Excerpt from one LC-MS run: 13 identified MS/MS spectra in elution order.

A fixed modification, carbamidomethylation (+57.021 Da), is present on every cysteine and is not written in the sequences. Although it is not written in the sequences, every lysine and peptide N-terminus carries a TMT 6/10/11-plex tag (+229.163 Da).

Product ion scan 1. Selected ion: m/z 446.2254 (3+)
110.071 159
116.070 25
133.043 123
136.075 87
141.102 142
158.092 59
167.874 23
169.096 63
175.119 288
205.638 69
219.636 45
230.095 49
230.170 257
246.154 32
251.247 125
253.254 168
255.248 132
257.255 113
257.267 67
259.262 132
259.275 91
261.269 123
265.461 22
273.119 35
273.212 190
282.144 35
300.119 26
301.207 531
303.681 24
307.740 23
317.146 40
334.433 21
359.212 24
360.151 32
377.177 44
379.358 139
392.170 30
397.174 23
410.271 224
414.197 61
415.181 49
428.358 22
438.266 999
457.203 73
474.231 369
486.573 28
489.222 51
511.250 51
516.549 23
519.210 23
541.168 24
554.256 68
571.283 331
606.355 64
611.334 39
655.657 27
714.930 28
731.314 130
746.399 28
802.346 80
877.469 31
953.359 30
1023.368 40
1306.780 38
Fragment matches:
y_1 175.119
y_3 377.177
y_4 474.231
y_5 571.283
y_6 731.314
y_7 802.346
b_1 301.207
b_2 438.266
b_2²⁺ 219.636
b_4 606.355
b_4²⁺ 303.681
y_1-NH3 158.092
y_2-NH3 273.119
y_3-NH3 360.151
y_4-NH3 457.203
y_5-NH3 554.256
a_1 273.212
a_2 410.271
internal PA-CO 141.102
internal PA 169.096
internal PPS 282.144
internal PSD 300.119
internal PPSD 397.174
imm H 110.071
imm C(cam) 133.043
whole tag 230.170
Peptide: AHPACPPSDR 99%

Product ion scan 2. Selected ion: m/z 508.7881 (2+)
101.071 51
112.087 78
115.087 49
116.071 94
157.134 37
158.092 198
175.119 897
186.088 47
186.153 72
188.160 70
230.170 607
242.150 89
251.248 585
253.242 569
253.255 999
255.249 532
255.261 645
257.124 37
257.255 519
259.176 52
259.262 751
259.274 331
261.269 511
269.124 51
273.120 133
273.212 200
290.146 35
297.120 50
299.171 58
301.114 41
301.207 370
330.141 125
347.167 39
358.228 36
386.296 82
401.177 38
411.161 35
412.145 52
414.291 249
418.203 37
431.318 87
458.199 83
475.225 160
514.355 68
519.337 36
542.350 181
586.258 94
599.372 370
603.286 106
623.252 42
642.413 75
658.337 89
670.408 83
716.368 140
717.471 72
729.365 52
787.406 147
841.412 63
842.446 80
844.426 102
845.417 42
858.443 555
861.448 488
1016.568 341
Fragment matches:
y_1 175.119
y_2 290.146
y_3 347.167
y_4 418.203
y_5 475.225
y_6 603.286
y_7 716.368
b_1 301.207
b_2 414.291
b_3 542.350
b_4 599.372
b_5 670.408
y_1-NH3 158.092
y_2-NH3 273.120
y_3-NH3 330.141
y_4-NH3 401.177
y_5-NH3 458.199
y_6-NH3 586.258
a_1 273.212
a_2 386.296
a_3 514.355
a_5 642.413
p 1016.568
internal GAG 186.088
internal QGA 257.124
internal LQG 299.171
internal GAGD 301.114
imm Q 101.071
imm R-NH3 112.087
whole tag 230.170
Peptide: ALQGAGDR 99%

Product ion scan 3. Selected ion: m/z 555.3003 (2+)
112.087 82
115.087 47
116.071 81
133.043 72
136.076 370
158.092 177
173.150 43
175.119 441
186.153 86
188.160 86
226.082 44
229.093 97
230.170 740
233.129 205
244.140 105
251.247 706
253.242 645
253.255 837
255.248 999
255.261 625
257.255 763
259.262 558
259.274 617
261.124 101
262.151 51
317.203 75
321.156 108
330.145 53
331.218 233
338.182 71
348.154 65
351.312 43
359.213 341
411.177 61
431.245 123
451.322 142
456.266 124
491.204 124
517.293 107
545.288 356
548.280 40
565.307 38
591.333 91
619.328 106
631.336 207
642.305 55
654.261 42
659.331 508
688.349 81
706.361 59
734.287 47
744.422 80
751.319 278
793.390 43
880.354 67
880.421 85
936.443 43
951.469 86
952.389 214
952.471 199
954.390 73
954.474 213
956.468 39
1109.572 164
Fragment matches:
y_1 175.119
y_2 338.182
y_4 565.307
y_6 793.390
b_1 317.203
b_2 431.245
b_3 545.288
b_4 659.331
y_1-NH3 158.092
y_2-NH3 321.156
y_4-NH3 548.280
b_4-NH3 642.305
a_3 517.293
a_4 631.336
imm R-NH3 112.087
imm Y 136.076
whole tag 230.170
Peptide: SNNNIYR 99%

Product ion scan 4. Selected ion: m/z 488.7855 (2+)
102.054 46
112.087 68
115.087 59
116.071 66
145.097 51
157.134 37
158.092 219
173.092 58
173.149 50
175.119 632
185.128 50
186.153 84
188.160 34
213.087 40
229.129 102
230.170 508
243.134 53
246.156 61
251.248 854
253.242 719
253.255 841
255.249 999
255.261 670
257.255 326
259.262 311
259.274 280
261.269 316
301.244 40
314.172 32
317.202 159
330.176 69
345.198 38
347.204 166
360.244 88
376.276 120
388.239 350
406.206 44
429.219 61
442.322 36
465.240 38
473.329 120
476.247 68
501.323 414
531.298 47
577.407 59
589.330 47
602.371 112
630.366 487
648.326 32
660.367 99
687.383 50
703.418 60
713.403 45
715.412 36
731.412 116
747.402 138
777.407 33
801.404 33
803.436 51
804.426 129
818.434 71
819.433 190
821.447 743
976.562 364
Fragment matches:
y_1 175.119
y_2 246.156
y_3 347.204
y_4 476.247
y_5 589.330
y_6 660.367
b_1 317.202
b_2 388.239
b_3 501.323
b_4 630.366
b_5 731.412
y_1-NH3 158.092
y_2-NH3 229.129
y_3-NH3 330.176
b_5-H2O 713.403
a_2 360.244
a_3 473.329
a_4 602.371
a_5 703.418
p 976.562
internal ALE 314.172
imm E 102.054
imm R-NH3 112.087
whole tag 230.170
Peptide: SALETAR 99%

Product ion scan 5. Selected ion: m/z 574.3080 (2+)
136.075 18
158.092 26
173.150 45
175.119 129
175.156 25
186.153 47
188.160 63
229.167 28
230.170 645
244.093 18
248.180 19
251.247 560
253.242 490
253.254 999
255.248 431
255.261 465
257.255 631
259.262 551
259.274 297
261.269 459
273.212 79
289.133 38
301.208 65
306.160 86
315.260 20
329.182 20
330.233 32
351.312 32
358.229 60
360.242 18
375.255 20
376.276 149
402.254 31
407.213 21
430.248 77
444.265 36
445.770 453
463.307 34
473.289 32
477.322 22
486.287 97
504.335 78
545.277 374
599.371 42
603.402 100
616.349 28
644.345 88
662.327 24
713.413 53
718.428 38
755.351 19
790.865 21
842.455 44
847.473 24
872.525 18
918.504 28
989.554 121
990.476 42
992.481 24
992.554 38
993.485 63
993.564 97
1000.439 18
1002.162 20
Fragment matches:
y_1 175.119
y_2 306.160
y_5 662.327
b_1 358.229
b_2 486.287
b_3 599.371
b_4 713.413
b_5 842.455
y_1-NH3 158.092
y_2-NH3 289.133
a_1 330.233
whole tag 230.170
Peptide: QQLNEMR 90%

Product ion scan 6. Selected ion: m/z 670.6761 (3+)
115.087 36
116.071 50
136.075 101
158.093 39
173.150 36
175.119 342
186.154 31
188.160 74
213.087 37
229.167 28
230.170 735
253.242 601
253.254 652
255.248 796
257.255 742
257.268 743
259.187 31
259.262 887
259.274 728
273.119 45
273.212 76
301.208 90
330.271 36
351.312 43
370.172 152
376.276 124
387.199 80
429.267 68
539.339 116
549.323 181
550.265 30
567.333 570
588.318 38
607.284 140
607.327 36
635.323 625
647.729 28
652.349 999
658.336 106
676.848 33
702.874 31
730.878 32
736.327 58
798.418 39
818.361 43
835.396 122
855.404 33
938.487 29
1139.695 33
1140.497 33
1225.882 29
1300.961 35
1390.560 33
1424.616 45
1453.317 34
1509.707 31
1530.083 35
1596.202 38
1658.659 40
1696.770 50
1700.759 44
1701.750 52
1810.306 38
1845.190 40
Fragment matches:
y_1 175.119
y_3 387.199
y_4 550.265
y_5 607.284
y_6 736.327
y_7 835.396
y_9²⁺ 676.848
y_12²⁺ 855.404
b_1 301.208
b_2 429.267
b_4 658.336
b_5 818.361
b_6²⁺ 588.318
b_9²⁺ 730.878
y_1-NH3 158.093
y_2-NH3 273.119
y_3-NH3 370.172
a_1 273.212
imm Y 136.075
whole tag 230.170
Peptide: AQNDCKVEGYPDR 90%

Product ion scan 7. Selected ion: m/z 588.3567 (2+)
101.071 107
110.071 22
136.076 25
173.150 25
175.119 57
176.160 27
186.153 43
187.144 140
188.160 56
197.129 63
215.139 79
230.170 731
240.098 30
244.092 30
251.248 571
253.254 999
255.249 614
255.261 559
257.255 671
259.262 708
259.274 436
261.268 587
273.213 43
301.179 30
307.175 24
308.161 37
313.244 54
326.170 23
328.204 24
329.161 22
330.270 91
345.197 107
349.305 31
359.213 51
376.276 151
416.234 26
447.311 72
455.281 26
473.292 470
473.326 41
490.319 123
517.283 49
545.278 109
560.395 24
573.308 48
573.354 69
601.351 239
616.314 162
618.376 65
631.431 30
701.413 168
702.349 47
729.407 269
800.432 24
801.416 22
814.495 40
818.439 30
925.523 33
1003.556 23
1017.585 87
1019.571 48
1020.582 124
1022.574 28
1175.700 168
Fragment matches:
y_1 376.276
y_2 447.311
y_3 560.395
y_4 631.431
b_1 345.197
b_2 416.234
b_3 545.278
b_4 616.314
b_5 729.407
b_6 800.432
y_6-NH3 814.495
a_3 517.283
p 1175.700
whole tag 230.170
Peptide: DAEAIAK 90%

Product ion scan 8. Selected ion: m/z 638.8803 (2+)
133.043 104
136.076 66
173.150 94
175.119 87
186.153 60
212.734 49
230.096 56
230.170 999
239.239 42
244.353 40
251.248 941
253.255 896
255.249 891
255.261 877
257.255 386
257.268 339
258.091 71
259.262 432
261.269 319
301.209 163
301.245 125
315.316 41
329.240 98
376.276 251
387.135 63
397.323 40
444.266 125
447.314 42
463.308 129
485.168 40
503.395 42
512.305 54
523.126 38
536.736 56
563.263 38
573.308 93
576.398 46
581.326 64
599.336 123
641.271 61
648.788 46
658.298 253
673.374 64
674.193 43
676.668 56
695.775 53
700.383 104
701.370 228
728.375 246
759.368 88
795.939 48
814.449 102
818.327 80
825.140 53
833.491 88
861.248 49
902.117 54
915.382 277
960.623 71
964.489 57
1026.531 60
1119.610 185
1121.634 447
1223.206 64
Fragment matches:
y_1 376.276
y_2 463.308
y_3 576.398
y_5 833.491
b_1 329.240
b_2 444.266
b_3 573.308
b_4 701.370
b_5 814.449
a_1 301.245
a_4 673.374
whole tag 230.170
Peptide: VDEQISK 90%

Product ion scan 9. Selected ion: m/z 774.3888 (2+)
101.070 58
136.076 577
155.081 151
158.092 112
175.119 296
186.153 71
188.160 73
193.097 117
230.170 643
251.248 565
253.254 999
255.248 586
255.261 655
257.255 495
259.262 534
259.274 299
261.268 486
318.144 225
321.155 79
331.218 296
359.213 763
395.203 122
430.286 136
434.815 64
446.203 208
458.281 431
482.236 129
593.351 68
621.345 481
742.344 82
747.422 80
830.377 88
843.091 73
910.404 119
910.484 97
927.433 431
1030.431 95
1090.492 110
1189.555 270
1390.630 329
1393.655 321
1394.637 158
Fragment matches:
y_1 175.119
y_3 395.203
y_4 482.236
y_7 830.377
y_8 927.433
y_9 1090.492
y_10 1189.555
b_1 359.213
b_2 458.281
b_3 621.345
y_1-NH3 158.092
y_2-NH3 321.155
y_8-NH3 910.404
a_1 331.218
a_2 430.286
a_3 593.351
internal YPG 318.144
internal PGYQ 446.203
imm Q 101.070
imm Y 136.076
whole tag 230.170
Peptide: EVYPGYQSGYR 99%

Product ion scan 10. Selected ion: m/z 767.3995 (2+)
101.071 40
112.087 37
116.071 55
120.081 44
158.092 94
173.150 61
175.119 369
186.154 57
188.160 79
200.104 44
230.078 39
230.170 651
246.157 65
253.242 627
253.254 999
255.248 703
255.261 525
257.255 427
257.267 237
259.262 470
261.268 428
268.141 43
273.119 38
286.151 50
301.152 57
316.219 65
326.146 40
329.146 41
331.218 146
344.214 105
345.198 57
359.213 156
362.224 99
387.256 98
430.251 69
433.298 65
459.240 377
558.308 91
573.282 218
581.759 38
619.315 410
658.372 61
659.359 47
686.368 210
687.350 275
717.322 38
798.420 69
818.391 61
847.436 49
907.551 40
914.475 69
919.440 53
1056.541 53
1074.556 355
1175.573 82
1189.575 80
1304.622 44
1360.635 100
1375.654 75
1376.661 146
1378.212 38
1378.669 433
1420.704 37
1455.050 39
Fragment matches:
y_1 175.119
y_10 1175.573
b_1 359.213
b_2 430.251
b_3 558.308
b_4 687.350
b_5 818.391
b_6 919.440
y_1-NH3 158.092
y_2-NH3 286.151
a_1 331.218
a_4 659.359
imm Q 101.071
imm R-NH3 112.087
whole tag 230.170
Peptide: EAQEMTQALQR 90%

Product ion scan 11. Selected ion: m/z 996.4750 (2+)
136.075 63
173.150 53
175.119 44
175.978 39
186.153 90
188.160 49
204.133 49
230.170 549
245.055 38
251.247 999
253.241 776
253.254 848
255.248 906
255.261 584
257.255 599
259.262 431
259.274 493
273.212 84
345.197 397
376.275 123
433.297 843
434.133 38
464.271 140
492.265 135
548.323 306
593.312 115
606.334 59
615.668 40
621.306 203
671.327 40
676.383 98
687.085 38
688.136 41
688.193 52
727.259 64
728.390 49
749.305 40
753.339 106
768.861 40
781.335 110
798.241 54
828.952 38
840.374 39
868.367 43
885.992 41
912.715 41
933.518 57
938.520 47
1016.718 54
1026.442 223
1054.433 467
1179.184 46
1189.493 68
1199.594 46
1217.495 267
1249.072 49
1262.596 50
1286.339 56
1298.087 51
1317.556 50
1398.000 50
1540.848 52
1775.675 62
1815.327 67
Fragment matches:
y_1 376.275
y_2 433.297
y_3 548.323
y_4 676.383
y_6 938.520
b_1 345.197
b_2 492.265
b_3 621.306
b_4 781.335
b_5 868.367
b_7 1054.433
b_8 1217.495
a_2 464.271
a_3 593.312
a_4 753.339
a_5 840.374
a_7 1026.442
internal ECSG 434.133
imm Y 136.075
whole tag 230.170
Peptide: DFECSGEYVQDGK 99%

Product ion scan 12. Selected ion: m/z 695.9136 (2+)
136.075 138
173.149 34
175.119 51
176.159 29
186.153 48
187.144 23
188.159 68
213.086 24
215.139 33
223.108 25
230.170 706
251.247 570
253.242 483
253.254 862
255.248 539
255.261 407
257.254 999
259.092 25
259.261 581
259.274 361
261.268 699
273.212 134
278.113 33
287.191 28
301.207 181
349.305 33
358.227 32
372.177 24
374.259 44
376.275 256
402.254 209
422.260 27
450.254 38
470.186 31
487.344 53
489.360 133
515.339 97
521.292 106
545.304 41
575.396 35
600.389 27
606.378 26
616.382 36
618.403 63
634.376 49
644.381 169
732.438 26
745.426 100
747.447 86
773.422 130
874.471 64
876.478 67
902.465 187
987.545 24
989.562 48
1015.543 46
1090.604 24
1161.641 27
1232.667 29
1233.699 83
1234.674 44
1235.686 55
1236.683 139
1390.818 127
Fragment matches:
y_1 376.275
y_2 489.360
y_3 618.403
y_4 747.447
y_5 876.478
y_6 989.562
y_7 1090.604
b_1 301.207
b_2 402.254
b_3 515.339
b_4 644.381
b_5 773.422
b_6 902.465
b_7 1015.543
y_3-H2O 600.389
a_1 273.212
a_2 374.259
a_3 487.344
a_4 616.382
a_5 745.426
a_6 874.471
p 1390.818
whole tag 230.170
Peptide: ATLEEEIK 99%

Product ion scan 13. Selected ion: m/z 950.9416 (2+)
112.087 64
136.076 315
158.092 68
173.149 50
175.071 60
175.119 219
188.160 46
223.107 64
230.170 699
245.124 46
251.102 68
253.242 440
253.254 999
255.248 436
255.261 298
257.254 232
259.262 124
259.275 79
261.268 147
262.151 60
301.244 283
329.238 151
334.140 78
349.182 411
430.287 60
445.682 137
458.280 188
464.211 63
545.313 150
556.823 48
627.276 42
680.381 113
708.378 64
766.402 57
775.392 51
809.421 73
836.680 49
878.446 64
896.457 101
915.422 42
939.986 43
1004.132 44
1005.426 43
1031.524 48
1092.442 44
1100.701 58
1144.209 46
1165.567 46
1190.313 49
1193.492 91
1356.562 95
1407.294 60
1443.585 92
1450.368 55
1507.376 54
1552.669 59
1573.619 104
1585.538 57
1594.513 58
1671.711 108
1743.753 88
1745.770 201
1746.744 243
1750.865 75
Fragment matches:
y_1 175.119
y_2 262.151
y_3 349.182
y_4 464.211
y_5 627.276
y_9 1005.426
y_10 1092.442
y_11 1193.492
y_12 1356.562
y_13 1443.585
b_1 329.238
b_2 458.280
b_3 545.313
b_4 708.378
b_5 809.421
b_6 896.457
b_12 1552.669
y_1-NH3 158.092
y_2-NH3 245.124
b_6-H2O 878.446
a_1 301.244
a_2 430.287
a_4 680.381
imm R-NH3 112.087
imm Y 136.076
whole tag 230.170
Peptide: VESYTSYASGYDSSR 99%

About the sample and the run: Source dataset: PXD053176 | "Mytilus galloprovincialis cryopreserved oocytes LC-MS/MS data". The sample was obtained from Mytilus galloprovincialis. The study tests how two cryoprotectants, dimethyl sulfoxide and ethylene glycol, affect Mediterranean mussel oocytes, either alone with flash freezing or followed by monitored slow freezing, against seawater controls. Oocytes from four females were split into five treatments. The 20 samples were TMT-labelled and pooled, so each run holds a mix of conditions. Experimental condition: material: oocytes; multiplexed conditions: seawater control, DMSO 1.5 M, ethylene glycol 1.5 M, each cryoprotectant with flash freezing or monitored slow freezing; fraction: 2. The protease used was trypsin. The instrument was LTQ Orbitrap Elite.